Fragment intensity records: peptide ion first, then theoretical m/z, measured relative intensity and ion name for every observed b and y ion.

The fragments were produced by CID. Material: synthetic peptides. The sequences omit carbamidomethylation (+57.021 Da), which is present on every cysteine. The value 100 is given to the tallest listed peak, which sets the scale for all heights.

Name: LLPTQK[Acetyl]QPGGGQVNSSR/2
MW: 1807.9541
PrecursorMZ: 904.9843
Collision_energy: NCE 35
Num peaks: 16
463.226 3 y4
562.294 1 y5
692.850 1 y13^2
723.440 4 b6
747.374 1 y7
791.900 100 y15^2
804.396 2 y8
848.442 2 y16^2
851.499 14 b7
861.417 1 y9
958.470 43 y10
1086.529 9 y11
1256.634 5 y12
1346.743 2 b13
1460.786 1 b14
1582.793 1 y15

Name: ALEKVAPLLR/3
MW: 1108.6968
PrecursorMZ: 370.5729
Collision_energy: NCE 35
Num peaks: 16
185.128 12 b2
249.674 49 y4^2
285.192 6 y5^2
288.203 10 y2
306.689 21 b6^2
355.216 10 b7^2
398.774 5 y7^2
401.287 8 y3
411.758 2 b8^2
463.295 100 y8^2
498.340 27 y4
519.837 9 y9^2
541.334 4 b5
569.377 1 y5
612.372 19 b6
668.445 1 y6

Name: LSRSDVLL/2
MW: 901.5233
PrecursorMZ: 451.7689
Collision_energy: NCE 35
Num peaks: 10
132.102 9 y1
245.186 22 y2
329.680 7 b6^2
357.224 2 b3
386.222 67 b7^2
559.283 4 b5
658.352 77 b6
702.414 2 y6
771.436 100 b7
789.446 2 y7

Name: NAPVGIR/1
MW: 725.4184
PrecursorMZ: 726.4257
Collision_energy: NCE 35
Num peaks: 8
283.140 15 b3
345.224 12 y3
382.208 8 b4
439.230 19 b5
444.293 4 y4
541.346 100 y5
552.314 56 b6
612.383 42 y6

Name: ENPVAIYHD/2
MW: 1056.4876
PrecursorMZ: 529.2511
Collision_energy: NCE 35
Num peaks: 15
244.093 11 b2
271.104 5 y2
341.146 2 b3
407.708 58 y7^2
434.167 100 y3
440.214 7 b4
462.732 14 b8^2
464.730 4 y8^2
511.251 50 b5
547.251 44 y4
618.288 43 y5
624.335 8 b6
717.357 4 y6
787.398 2 b7
814.409 54 y7

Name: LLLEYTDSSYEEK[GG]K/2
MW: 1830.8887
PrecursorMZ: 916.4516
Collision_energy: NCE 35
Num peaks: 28
340.259 8 b3
389.251 28 y2
469.302 14 b4
492.735 2 y7^2
518.293 27 y3
550.249 2 y8^2
600.773 2 y9^2
632.365 11 b5
647.336 27 y4
682.304 13 y10^2
733.413 8 b6
746.826 20 y11^2
803.368 41 y12^2
810.399 42 y5
848.440 23 b7
859.910 75 y13^2
897.431 38 y6
935.472 6 b8
984.463 69 y7
1022.504 6 b9
1099.490 67 y8
1185.567 4 b10
1200.538 100 y9
1314.610 10 b11
1363.601 68 y10
1443.653 11 b12
1492.644 26 y11
1605.728 10 y12

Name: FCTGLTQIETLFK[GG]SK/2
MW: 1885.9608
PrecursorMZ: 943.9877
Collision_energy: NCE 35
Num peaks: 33
308.106 8 b2
409.154 5 b3
466.175 4 b4
476.283 35 y3
483.766 3 y7^2
540.308 1 y8^2
579.260 12 b5
604.338 3 y9^2
623.351 71 y4
654.862 7 y10^2
680.307 10 b6
711.404 4 y11^2
736.435 29 y5
739.914 8 y12^2
790.438 59 y13^2
808.366 25 b7
827.419 3 b13^2
837.483 64 y6
870.935 14 b14^2
921.450 41 b8
966.525 95 y7
1050.492 12 b9
1079.609 82 y8
1151.540 7 b10
1207.668 55 y9
1264.624 17 b11
1308.716 100 y10
1411.693 11 b12
1421.800 8 y11
1478.821 29 y12
1579.869 24 y13
1653.830 20 b13
1740.863 2 b14

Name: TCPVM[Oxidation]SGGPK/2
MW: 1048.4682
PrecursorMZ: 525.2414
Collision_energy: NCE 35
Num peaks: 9
262.086 29 b2
394.702 10 y8^2
445.241 2 y5
458.207 1 b4
474.717 3 y9^2
592.276 2 y6
691.344 2 y7
692.274 1 b6
788.397 100 y8

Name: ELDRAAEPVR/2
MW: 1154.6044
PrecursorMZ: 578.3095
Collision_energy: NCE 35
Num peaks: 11
175.119 16 y1
371.240 100 y3
399.733 100 y7^2
457.246 5 y8^2
500.283 11 y4
514.262 68 b4
571.320 16 y5
642.357 29 y6
656.336 11 b6
785.379 97 b7
981.500 34 b9

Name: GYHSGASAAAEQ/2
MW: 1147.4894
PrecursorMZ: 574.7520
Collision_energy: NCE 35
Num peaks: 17
276.119 16 y2
347.156 18 y3
358.151 3 b3
418.193 10 y4
437.196 7 b10^2
464.710 2 y10^2
489.230 9 y5
502.204 36 b5
546.241 1 y11^2
660.274 7 b7
704.321 1 y8
731.311 21 b8
791.353 3 y9
802.348 49 b9
873.385 76 b10
928.412 1 y10
1002.428 100 b11

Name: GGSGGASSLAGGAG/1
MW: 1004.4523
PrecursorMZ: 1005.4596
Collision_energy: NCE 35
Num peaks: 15
387.162 2 b6
445.241 3 y6
474.194 3 b7
532.273 7 y7
561.226 2 b8
619.305 8 y8
674.310 15 b9
690.342 3 y9
745.348 22 b10
747.363 3 y10
802.369 19 b11
804.385 10 y11
859.390 24 b12
891.417 7 y12
930.428 100 b13

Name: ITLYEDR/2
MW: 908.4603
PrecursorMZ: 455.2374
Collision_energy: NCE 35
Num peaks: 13
175.119 2 y1
215.139 34 b2
290.146 4 y2
328.223 2 b3
348.172 6 y5^2
398.695 2 y6^2
419.188 12 y3
491.286 3 b4
582.252 39 y4
620.329 2 b5
695.336 100 y5
735.356 1 b6
796.384 14 y6

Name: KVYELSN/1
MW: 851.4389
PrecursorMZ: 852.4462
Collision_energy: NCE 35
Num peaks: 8
333.177 1 y3
391.234 10 b3
462.219 5 y4
520.277 11 b4
625.283 23 y5
633.361 100 b5
720.393 82 b6
724.351 6 y6